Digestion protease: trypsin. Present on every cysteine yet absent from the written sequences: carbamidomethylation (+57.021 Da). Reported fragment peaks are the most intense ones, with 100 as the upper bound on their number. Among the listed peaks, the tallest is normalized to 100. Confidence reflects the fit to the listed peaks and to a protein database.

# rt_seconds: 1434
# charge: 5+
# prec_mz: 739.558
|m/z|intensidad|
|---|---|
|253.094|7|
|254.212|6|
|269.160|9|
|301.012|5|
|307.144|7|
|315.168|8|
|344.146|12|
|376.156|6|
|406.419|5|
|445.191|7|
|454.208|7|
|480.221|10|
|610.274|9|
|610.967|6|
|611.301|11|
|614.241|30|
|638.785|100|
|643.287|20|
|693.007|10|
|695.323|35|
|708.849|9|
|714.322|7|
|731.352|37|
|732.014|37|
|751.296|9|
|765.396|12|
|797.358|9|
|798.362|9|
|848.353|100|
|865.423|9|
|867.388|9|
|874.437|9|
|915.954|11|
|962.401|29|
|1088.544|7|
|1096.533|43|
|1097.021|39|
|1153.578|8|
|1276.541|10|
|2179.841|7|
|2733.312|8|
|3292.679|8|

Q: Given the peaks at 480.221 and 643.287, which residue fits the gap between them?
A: Measured gap 163.066 versus residue mass 163.063: a match to tyrosine (Y).

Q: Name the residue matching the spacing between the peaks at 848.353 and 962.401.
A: Gap of 114.048 observed, consistent with residue mass 114.043 for asparagine (N).

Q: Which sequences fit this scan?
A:
1) HDNLYATLTLHHISMTLDDLLGGSLNPHCFCK | near certain

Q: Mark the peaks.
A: 307.144 is y2, 454.208 is y3, 614.241 is y4, 751.296 is y5, 376.156 is y5^2, 848.353 is y6, 962.401 is y7, 610.274 is y10^2, 1276.541 is y11, 638.785 is y11^2, 695.323 is y12^2, 253.094 is b2, 480.221 is b4, 643.287 is b5, 714.322 is b6, 708.849 is b12^2, 765.396 is b13^2, 874.437 is b15^2, 693.007 is b18^3, 1096.533 is b19^2, 731.352 is b19^3, 797.358 is b7-H2O, 865.423 is b15-H2O^2, 915.954 is b16-H2O^2, 315.168 is int SLN, 344.146 is int LDD, 445.191 is int TLDD

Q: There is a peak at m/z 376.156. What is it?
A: That's y5^2 at m/z 376.156, in other words the last 5 residues (HCFCK), charge 2+.

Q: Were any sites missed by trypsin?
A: Zero.